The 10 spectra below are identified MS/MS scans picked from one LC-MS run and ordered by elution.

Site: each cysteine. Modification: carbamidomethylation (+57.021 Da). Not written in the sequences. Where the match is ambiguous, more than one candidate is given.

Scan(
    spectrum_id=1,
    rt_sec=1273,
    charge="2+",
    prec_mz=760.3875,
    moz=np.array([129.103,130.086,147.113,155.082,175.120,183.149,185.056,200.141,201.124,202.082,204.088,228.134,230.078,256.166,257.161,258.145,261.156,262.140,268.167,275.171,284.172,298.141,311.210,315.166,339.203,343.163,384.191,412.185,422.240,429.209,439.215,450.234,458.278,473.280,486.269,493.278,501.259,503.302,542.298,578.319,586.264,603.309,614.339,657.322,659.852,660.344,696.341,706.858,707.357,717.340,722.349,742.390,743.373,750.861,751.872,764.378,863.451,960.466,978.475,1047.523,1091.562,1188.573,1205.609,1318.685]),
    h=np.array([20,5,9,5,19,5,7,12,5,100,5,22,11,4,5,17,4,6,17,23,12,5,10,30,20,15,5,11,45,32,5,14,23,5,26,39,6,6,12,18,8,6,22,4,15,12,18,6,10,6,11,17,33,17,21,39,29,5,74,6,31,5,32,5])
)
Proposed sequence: SNLNIDVGETSKDK
How sure: firm, 99%
Fragment annotation:
129.103 → y1-H2O
130.086 → y1-NH3
147.113 → y1
185.056 → b2-NH3
200.141 → internal NL-CO
202.082 → b2
228.134 → internal NL
262.140 → y2
298.141 → b3-NH3
315.166 → b3
343.163 → internal NID
412.185 → b4-NH3
429.209 → b4
542.298 → b5
578.319 → y5
603.309 → y11^2
657.322 → b6
659.852 → y12^2
707.357 → y6
751.872 → precursor-NH3^2
764.378 → y7
863.451 → y8
960.466 → y9-H2O
978.475 → y9
1091.562 → y10
1188.573 → y11-NH3
1205.609 → y11
1318.685 → y12

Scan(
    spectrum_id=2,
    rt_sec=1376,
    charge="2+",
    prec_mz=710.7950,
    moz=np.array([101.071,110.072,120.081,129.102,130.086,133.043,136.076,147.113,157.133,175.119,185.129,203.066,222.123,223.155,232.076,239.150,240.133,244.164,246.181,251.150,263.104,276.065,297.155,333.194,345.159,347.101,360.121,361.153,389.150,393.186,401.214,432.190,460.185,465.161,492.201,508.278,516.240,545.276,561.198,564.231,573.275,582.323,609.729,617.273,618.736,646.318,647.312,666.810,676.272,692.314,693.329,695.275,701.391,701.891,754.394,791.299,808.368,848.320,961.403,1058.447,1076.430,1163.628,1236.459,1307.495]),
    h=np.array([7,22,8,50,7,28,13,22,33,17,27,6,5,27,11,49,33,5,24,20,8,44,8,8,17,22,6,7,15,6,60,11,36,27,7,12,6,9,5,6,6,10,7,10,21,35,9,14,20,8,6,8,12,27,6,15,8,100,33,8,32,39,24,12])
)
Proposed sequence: IACDIGDCDPER
How sure: firm, 99%
Fragment annotation:
133.043 → imm(C(cam))
157.133 → a2
175.119 → y1
185.129 → b2
345.159 → b3
347.101 → internal ACD
389.150 → internal CDI
401.214 → y3
432.190 → a4
460.185 → b4
516.240 → y4
545.276 → a5
573.275 → b5
609.729 → y10-H2O^2
618.736 → y10^2
676.272 → y5
791.299 → y6
848.320 → y7
961.403 → y8
1076.430 → y9
1236.459 → y10
1307.495 → y11

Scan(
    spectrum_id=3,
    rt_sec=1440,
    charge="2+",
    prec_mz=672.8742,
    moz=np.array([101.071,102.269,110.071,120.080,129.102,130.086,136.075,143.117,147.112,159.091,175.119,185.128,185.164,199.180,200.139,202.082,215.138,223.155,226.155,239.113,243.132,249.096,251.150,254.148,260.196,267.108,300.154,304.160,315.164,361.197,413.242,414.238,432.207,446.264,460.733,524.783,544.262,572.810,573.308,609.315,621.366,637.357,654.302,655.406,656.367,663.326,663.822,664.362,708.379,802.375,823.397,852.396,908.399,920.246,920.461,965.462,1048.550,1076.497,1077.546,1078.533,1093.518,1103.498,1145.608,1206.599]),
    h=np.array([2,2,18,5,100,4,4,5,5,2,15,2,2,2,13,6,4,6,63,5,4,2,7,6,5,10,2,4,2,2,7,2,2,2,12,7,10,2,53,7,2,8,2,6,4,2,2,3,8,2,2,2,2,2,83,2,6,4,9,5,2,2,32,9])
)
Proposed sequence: AKPKPDVTWFR
How sure: firm, 99%
Fragment annotation:
120.080 → imm(F)
159.091 → imm(W)
175.119 → y1
200.139 → b2
226.155 → internal KP
460.733 → y7^2
524.783 → y8^2
573.308 → y9^2
609.315 → y4
637.357 → b6
664.362 → precursor-NH3^2
708.379 → y5
823.397 → y6
920.461 → y7
1048.550 → y8
1145.608 → y9

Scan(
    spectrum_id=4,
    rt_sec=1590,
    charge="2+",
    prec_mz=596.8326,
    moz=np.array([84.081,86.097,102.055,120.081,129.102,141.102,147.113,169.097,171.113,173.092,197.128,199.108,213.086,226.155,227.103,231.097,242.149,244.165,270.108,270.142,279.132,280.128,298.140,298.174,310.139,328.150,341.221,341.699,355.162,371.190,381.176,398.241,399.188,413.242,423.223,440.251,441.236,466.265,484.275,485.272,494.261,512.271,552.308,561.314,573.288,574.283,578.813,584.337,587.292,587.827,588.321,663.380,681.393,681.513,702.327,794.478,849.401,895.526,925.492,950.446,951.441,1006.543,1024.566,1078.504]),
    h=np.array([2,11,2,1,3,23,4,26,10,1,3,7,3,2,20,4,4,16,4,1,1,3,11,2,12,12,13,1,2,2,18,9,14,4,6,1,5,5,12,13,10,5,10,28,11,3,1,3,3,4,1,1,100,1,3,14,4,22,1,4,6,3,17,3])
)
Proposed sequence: APETIPVSGPPK
How sure: firm, 99%
Fragment annotation:
84.081 → imm(K-NH3)
86.097 → imm(L/I)
102.055 → imm(E)
129.102 → y1-H2O
141.102 → a2
147.113 → y1
169.097 → b2
197.128 → internal PV
199.108 → internal PE-CO
213.086 → internal ET-H2O
226.155 → y2-H2O
227.103 → internal PE
231.097 → internal ET
244.165 → y2
270.142 → a3
280.128 → b3-H2O
298.140 → b3
310.139 → internal PET-H2O
328.150 → internal PET
341.221 → y3
371.190 → a4
381.176 → b4-H2O
398.241 → y4
399.188 → b4
441.236 → internal PETI
484.275 → a5
485.272 → y5
494.261 → b5-H2O
512.271 → b5
552.308 → y11-H2O^2
561.314 → y11^2
584.337 → y6
587.827 → precursor-H2O^2
588.321 → precursor-NH3^2
663.380 → y7-H2O
681.393 → y7
794.478 → y8
895.526 → y9
1024.566 → y10

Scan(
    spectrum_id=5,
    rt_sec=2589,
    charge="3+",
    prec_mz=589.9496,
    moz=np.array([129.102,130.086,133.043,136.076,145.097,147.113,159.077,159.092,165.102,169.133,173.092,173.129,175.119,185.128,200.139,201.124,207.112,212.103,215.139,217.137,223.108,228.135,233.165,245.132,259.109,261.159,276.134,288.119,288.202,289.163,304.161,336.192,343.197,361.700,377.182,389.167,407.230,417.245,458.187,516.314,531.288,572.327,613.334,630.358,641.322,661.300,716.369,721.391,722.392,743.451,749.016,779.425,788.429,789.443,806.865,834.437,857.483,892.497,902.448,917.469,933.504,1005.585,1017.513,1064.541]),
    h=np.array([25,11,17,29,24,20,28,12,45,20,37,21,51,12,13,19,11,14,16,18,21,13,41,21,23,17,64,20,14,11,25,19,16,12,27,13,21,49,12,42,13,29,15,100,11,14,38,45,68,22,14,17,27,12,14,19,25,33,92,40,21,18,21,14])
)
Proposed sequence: TGETSFQCNLNVIER
How sure: firm, 99%
Fragment annotation:
133.043 → imm(C(cam))
159.077 → b2
175.119 → y1
288.119 → b3
304.161 → y2
389.167 → b4
417.245 → y3
458.187 → b5-H2O
516.314 → y4
613.334 → y5-NH3
630.358 → y5
857.483 → y7
1017.513 → y8

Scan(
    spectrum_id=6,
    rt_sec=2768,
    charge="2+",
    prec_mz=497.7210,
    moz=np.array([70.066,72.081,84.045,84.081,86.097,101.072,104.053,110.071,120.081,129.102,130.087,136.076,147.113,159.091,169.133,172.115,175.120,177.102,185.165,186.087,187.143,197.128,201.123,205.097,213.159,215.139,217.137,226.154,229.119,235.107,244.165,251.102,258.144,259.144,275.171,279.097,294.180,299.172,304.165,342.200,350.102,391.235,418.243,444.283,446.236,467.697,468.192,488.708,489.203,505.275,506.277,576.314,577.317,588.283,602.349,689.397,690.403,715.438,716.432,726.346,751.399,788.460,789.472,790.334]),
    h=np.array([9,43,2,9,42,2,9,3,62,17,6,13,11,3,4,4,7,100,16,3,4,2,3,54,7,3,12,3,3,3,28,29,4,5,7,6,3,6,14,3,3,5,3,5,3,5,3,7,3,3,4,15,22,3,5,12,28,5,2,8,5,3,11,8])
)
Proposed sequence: GFSDM[Oxidation]FFK
How sure: good, 95%
Fragment annotation:
84.081 → imm(K-NH3)
104.053 → imm(M)
120.081 → imm(F)
129.102 → y1-H2O
130.087 → y1-NH3
147.113 → y1
177.102 → a2
205.097 → b2
294.180 → y2
350.102 → internal SDM[Oxidation]
488.708 → precursor-H2O^2
489.203 → precursor-NH3^2
588.283 → y4
726.346 → y6-CH4SO
790.334 → y6
Apparently also in the isolation window: GFVIANFPK [z=2] - y2 244.165, b3 304.165, y3 391.235, y4 505.275, y5 576.314, y6 689.397, y7 788.460

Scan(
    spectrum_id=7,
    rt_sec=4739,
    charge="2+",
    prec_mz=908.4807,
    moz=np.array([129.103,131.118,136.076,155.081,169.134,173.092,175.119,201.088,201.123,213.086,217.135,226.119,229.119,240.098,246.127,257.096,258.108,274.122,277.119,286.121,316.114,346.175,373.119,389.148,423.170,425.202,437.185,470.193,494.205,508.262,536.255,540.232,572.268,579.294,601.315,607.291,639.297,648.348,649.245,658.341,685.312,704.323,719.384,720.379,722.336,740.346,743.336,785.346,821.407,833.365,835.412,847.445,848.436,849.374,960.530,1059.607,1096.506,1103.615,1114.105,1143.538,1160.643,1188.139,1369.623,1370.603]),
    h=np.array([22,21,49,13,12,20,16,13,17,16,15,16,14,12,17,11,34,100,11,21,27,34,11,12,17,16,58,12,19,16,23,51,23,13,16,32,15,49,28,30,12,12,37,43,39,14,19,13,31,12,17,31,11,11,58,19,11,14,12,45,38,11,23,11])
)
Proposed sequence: QIAEDVTVLQAPQFTR
How sure: good, 90%
Fragment annotation:
175.119 → y1
316.114 → internal AED
425.202 → b4-NH3
540.232 → b5-NH3
639.297 → b6-NH3
648.348 → y5
719.384 → y6
740.346 → b7-NH3
847.445 → y7
960.530 → y8
1059.607 → y9
1160.643 → y10

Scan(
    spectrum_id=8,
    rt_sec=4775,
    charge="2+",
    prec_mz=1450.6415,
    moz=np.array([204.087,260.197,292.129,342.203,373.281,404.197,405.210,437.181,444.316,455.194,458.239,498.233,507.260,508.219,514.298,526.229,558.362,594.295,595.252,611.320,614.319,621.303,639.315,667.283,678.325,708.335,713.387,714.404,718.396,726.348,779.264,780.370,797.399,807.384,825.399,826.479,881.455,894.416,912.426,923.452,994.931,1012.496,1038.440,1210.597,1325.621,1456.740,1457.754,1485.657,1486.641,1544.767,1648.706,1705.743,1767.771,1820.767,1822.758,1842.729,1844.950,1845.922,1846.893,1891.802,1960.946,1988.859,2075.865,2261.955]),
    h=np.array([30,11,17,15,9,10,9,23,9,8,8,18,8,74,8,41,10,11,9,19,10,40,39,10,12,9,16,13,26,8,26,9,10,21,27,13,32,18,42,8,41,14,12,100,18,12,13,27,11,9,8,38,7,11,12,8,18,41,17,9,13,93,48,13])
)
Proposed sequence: SFYGALWSPADGYCDPTMYCNALIK
How sure: firm, 98%
Fragment annotation:
260.197 → y2
292.129 → internal YGA
373.281 → y3
405.210 → internal YGAL
437.181 → b4-H2O
444.316 → y4
455.194 → b4
458.239 → internal ALWS
498.233 → a5
508.219 → b5-H2O
526.229 → b5
558.362 → y5
611.320 → a6
621.303 → b6-H2O
639.315 → b6
718.396 → y6
797.399 → a7
807.384 → b7-H2O
825.399 → b7
881.455 → y7
894.416 → b8-H2O
912.426 → b8
994.931 → y17^2
1012.496 → y8
1038.440 → y18^2
1210.597 → y10
1325.621 → y11
1485.657 → y12
1648.706 → y13
1705.743 → y14
1820.767 → y15
1891.802 → y16
1988.859 → y17
2261.955 → y19

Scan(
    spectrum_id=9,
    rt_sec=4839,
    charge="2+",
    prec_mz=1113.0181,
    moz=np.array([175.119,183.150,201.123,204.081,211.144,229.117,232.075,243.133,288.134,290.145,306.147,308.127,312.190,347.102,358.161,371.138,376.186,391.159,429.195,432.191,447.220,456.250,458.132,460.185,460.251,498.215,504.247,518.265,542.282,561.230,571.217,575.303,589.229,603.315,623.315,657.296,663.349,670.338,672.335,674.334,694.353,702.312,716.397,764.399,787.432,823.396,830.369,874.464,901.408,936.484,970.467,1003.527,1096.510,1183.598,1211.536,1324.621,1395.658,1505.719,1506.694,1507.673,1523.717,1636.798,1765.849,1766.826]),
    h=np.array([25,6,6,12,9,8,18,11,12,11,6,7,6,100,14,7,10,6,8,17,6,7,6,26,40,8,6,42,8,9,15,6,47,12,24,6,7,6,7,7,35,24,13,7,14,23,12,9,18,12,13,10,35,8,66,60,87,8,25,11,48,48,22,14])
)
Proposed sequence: CADLELQALDCLEAYGLDR
How sure: firm, 99%
Fragment annotation:
175.119 → y1
201.123 → internal DL-CO
204.081 → a2
229.117 → internal DL
232.075 → b2
243.133 → internal LE
290.145 → y2
347.102 → b3
358.161 → internal DLE
429.195 → internal ADLE
432.191 → a4
460.185 → b4
460.251 → y4
561.230 → a5
571.217 → b5-H2O
589.229 → b5
623.315 → y5
694.353 → y6
702.312 → b6
823.396 → y7
830.369 → b7
901.408 → b8
936.484 → y8
1096.510 → y9
1211.536 → y10
1324.621 → y11
1395.658 → y12
1506.694 → y13-NH3
1523.717 → y13
1636.798 → y14
1765.849 → y15

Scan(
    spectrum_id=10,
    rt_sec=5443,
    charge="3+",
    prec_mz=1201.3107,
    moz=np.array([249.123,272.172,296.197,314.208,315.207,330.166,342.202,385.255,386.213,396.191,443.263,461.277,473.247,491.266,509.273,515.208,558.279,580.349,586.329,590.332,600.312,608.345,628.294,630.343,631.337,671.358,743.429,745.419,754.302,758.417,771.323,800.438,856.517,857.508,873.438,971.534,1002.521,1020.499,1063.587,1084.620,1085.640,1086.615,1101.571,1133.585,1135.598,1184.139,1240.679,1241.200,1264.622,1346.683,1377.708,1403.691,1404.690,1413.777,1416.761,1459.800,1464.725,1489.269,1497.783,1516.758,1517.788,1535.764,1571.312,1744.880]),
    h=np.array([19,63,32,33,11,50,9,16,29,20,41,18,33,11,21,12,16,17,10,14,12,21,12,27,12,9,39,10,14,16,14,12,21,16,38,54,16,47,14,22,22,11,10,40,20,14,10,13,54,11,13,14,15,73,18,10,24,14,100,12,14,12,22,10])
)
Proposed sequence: LVTFFPTNSDLPKPLPSVLASIMLFDENTGLPK
How sure: good, 90%
Fragment annotation:
249.123 → internal TF
296.197 → b3-H2O
314.208 → b3
396.191 → internal TFF
443.263 → b4-H2O
461.277 → b4
515.208 → internal PTNSD
558.279 → y10-H2O^2
580.349 → a5
590.332 → b5-H2O
608.345 → b5
628.294 → internal PTNSDL
758.417 → y7
873.438 → y8
1020.499 → y9
1133.585 → y10
1184.139 → y22^2
1240.679 → y23^2
1264.622 → y11
1377.708 → y12
1413.777 → b26-H2O^2
1464.725 → y13
1489.269 → y28-NH3^2
1497.783 → y28^2
1517.788 → y14-H2O
1535.764 → y14
1571.312 → y29^2

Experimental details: Species of origin: Psylliodes chrysocephalus. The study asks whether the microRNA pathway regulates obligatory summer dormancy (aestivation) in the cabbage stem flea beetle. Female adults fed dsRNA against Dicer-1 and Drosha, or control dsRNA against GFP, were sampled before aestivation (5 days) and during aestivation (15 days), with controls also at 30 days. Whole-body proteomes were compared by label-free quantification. The sample: material: whole body, adult females (pool of 4). Cleaved with trypsin. Setup: Q Exactive, HCD.